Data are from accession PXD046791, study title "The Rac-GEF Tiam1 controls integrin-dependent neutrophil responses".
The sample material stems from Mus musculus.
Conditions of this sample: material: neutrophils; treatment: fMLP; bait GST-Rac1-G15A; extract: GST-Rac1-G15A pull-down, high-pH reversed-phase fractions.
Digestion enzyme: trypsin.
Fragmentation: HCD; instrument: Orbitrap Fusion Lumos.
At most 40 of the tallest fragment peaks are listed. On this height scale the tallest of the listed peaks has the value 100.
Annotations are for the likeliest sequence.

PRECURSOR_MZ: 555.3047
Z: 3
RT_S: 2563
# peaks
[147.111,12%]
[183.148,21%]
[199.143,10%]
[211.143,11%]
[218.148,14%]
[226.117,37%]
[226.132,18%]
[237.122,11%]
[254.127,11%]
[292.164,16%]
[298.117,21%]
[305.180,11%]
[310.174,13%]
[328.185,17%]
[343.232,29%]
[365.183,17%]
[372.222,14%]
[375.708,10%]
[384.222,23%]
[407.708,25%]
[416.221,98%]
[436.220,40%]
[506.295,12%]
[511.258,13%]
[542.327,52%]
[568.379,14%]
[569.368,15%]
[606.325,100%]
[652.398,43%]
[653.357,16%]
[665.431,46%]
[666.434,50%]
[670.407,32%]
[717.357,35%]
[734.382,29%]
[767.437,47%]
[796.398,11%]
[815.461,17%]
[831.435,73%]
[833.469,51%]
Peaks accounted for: {"147.111": "y1", "218.148": "y2", "365.183": "y3", "436.220": "y4", "606.325": "y6", "734.382": "y7", "831.435": "y8", "416.221": "y8²⁺", "343.232": "b3", "569.368": "b5", "670.407": "b6", "833.469": "b7", "372.222": "y4-CH4SO", "542.327": "y6-CH4SO", "717.357": "y7-NH3", "767.437": "y8-CH4SO", "384.222": "y8-CH4SO²⁺", "407.708": "y8-NH3²⁺", "652.398": "b6-H2O", "815.461": "b7-H2O", "226.117": "PQ internal", "310.174": "LTP[Oxidation]-H2O internal", "328.185": "LTP[Oxidation] internal"}
Hits: {"KLTP[Oxidation]ITYPQGLAM[Oxidation]AK": "likely, 75%", "something unlisted": "long shot, 25%"}